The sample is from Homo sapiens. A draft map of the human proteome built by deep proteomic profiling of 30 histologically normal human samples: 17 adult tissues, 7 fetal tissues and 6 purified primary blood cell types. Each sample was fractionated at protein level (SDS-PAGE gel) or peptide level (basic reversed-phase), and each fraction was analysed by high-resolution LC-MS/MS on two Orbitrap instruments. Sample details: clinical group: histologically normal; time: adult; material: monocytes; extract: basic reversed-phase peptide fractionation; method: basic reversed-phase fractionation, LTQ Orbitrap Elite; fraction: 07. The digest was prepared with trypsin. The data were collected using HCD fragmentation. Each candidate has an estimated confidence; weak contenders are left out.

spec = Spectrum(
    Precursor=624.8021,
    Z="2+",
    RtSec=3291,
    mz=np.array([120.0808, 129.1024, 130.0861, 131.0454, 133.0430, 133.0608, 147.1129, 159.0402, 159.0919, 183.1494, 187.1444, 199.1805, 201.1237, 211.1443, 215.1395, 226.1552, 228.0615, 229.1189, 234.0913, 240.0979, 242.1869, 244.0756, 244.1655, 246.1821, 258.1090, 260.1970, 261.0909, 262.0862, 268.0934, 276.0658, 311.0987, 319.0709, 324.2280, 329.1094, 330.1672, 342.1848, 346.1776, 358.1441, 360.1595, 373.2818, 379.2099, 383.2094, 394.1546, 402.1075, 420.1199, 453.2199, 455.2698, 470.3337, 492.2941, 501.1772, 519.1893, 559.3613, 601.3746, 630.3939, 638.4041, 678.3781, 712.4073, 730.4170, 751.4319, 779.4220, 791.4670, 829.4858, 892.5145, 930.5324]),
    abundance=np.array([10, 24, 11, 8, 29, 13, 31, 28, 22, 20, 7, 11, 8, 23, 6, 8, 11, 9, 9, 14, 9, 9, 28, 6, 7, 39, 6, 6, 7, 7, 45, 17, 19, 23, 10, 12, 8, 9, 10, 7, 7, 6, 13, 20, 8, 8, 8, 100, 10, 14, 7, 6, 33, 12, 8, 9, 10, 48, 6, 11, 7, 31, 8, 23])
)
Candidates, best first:
1. (+43.01)-DC(+57.02)TVEMPILK: 99%
Elemental formula: C52H89N13O18S2; Calculated mass: 1247.5890 Da; Mass error: +0.5 ppm; Bonds covered: 9 of 9; Residues the ladder does not order: none
Explained peaks:
470.3337	y(4)
730.4170	y(6)
260.1970	y(2)
601.3746	y(5)
147.1129	y(1)
829.4858	y(7)
133.0430	Imm-C(cam)
159.0402	b(1)
129.1024	y(1)-H2O
211.1443	int PI
930.5324	y(8)
402.1075	b(3)-H2O
183.1494	int PI-CO
324.2280	int PIL
319.0709	b(2)
501.1772	b(4)-H2O
342.1848	int MPI
130.0861	y(1)-NH3
360.1595	int VEM
712.4073	y(6)-H2O
330.1672	int TVE
229.1189	int VE
234.0913	int C(+57.02)T-CO
358.1441	int EMP
242.1869	y(2)-H2O
244.0756	int C(+57.02)T-H2O
420.1199	b(3)
201.1237	int TV
455.2698	int MPIL
131.0454	a(1)
519.1893	b(4)
373.2818	y(3)
262.0862	int C(+57.02)T
261.0909	int EM